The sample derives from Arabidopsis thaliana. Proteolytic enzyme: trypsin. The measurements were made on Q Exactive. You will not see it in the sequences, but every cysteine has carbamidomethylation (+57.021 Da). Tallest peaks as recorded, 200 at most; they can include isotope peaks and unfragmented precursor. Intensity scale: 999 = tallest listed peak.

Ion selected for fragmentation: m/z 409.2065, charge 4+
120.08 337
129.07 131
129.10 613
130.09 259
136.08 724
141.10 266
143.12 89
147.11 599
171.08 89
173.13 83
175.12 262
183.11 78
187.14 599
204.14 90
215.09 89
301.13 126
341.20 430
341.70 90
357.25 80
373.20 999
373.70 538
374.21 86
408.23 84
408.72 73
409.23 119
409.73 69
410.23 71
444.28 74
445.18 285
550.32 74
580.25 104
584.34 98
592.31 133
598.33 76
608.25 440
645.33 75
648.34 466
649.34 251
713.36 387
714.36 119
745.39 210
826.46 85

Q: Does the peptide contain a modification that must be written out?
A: No reportable modification.

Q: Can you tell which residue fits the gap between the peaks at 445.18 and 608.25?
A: The peaks are 163.07 apart, matching tyrosine (Y) with residue mass 163.06.

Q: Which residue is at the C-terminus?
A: It is lysine (K).

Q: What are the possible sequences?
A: HYSGYVTIDKEHGK
Posterior probability: 0.99

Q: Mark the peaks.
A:
- 129.10: y1-H2O
- 130.09: y1-NH3
- 136.08: imm. Y
- 147.11: y1
- 204.14: y2
- 301.13: b2
- 341.20: y3
- 445.18: b4
- 580.25: a5
- 598.33: y5
- 608.25: b5
- 713.36: y6
- 714.36: y6 isotope

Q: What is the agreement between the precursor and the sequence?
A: +4.4 ppm, based on a calculated m/z of 409.2047.